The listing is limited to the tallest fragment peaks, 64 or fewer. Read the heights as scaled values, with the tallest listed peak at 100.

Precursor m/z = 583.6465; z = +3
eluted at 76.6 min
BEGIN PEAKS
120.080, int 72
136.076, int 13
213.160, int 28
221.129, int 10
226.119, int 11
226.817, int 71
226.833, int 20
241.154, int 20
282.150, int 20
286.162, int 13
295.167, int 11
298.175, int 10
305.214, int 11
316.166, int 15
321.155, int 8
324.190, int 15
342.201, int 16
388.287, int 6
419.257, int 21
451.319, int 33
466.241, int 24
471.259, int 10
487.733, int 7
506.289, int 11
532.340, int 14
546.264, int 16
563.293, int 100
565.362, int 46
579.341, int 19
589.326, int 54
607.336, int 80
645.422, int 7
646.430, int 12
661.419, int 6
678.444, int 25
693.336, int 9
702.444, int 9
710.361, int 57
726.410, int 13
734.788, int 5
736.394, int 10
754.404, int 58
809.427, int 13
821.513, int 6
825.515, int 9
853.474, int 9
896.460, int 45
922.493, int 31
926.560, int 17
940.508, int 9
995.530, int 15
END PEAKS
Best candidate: [TMTpro]-NSTFVSVFPGAYR
Match probability: 0.99
Calculated monoisotopic mass: 1747.9218 Da
Explained intensity: 62%
From protein: Uncharacterized protein (Bd1183, Q6MNQ7)
Protein positions: 246-258
Neutral mass: 1747.918 Da
Residues whose order the peaks leave open: G10-R13
Peaks accounted for: 466.241 y4, 563.293 y5, 282.150 y5^2, 710.361 y6, 809.427 y7, 896.460 y8, 995.530 y9, 419.257 b1, 506.289 b2, 607.336 b3, 754.404 b4, 853.474 b5, 940.508 b6, 321.155 y2-NH3, 546.264 y5-NH3, 693.336 y6-NH3, 589.326 b3-H2O, 736.394 b4-H2O, 922.493 b6-H2O, 579.341 a3, 726.410 a4, 226.119 internal PGA, 120.080 immonium F, 136.076 immonium Y, 305.214 intact tag

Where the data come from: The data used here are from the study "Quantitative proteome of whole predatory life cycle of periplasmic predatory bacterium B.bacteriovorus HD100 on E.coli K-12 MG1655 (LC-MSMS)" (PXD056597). Sample origin: Bdellovibrio bacteriovorus HD100. Enzyme used for proteolysis: trypsin. Instrument: Orbitrap Fusion Lumos.